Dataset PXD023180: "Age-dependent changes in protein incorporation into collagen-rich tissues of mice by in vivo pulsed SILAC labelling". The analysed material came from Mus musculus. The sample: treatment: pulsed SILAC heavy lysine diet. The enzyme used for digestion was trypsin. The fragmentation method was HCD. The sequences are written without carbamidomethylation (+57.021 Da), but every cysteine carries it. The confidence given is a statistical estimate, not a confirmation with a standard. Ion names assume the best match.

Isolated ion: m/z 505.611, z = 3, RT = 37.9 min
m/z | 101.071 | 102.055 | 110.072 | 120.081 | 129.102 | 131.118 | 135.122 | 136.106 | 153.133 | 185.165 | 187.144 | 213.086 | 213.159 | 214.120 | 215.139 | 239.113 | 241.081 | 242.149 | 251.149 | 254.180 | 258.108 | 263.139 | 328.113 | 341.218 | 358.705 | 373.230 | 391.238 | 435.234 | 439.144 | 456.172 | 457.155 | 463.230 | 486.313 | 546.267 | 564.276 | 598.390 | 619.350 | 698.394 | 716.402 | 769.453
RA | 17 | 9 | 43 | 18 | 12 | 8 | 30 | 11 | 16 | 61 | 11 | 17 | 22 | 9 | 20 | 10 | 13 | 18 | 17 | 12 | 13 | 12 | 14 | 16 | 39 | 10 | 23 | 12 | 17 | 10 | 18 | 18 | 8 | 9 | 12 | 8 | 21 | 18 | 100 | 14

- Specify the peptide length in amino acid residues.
  The peptide has 13 residues.

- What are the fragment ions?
  101.071 [Imm-Q], 102.055 [Imm-E], 110.072 [Imm-H], 135.122 [y1-18], 136.106 [y1-17], 153.133 [y1], 185.165 [a2], 187.144 [internal-TL-28], 213.086 [internal-PD], 213.159 [b2], 215.139 [internal-TL], 239.113 [internal-HT], 242.149 [internal-LQ], 251.149 [internal-LH], 254.180 [y2], 258.108 [internal-QE], 341.218 [b3], 358.705 [y6^2], 373.230 [y3-18], 391.238 [y3], 463.230 [internal-PDLH], 486.313 [y4-18], 564.276 [internal-PDLHT], 619.350 [y5], 698.394 [y6-18], 716.402 [y6]

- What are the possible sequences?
    VLQEDTLPDLHTK(+6) - almost certain, 99%